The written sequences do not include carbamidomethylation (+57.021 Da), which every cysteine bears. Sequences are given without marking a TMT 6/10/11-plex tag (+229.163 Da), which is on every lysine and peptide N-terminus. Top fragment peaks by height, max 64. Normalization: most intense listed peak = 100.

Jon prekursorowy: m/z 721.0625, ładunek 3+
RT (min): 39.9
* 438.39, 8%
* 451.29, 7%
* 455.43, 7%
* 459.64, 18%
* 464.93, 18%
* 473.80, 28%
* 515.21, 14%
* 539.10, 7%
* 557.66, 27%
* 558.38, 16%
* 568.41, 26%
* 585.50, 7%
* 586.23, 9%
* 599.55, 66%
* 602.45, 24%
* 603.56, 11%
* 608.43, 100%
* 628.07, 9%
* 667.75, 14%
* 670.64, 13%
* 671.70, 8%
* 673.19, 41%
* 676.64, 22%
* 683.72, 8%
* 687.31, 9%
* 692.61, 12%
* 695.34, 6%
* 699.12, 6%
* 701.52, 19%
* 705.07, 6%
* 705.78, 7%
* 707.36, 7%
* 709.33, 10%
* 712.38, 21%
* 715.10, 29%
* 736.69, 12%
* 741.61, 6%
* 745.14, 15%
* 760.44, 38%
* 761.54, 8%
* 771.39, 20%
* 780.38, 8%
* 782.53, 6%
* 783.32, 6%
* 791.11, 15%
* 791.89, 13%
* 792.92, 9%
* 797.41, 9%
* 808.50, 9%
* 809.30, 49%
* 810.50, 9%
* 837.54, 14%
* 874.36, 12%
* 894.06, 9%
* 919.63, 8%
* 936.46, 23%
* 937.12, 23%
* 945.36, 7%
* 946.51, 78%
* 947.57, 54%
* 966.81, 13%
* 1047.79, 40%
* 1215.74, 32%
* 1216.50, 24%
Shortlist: {"PQLPGSHPATWSAGGIISR": 0.99}
Elemental formula: C94[13C]4H154N27[15N]O27 | Precursor mass error: +0.6 ppm | Matched intensity: 58% | Bond coverage: 8 of 18 | Source protein: Tyrosine-protein kinase SYK (SYK, P43405) | Species: Homo sapiens | Stretches of unproven order: P1-Q2, P4-A9, T10-W11, I17-R19
Fragment matches:
602.45 y6
673.19 y7 +A
760.44 y8 +S
1047.79 y10 +TW
797.41 y16^2
455.43 b2 +PQ
568.41 b3 +L
701.52 b11^2
745.14 b12^2 +S
780.38 b13^2 +A
837.54 b15^2 +GG
894.06 b16^2 +I
585.50 y6-NH3
438.39 b2-NH3
692.61 b11-H2O^2
771.39 b13-H2O^2
473.80 y9^2 or b7^2
599.55 b10-H2O^2 or y12-H2O^2
608.43 y12^2 or b10^2
809.30 b14^2 or b6
946.51 y9 or b7
1215.74 y12 or b10
715.10 prec-H2O^3
603.56 y6 isotope
761.54 y8 isotope

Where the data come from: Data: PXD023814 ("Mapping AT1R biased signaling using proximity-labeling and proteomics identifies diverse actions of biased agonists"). Derived from Homo sapiens. Experimental condition: material: cells (streptavidin-enriched proximity-labeled proteins); genotype: doxycycline-inducible AT1R-APEX overexpression; extract: biotin-streptavidin enrichment; method: TMT multiplexed labeling, Orbitrap. Enzyme: trypsin. Ion dissociation was performed by CID. MS2 resolution: low (0.5 m/z tolerance).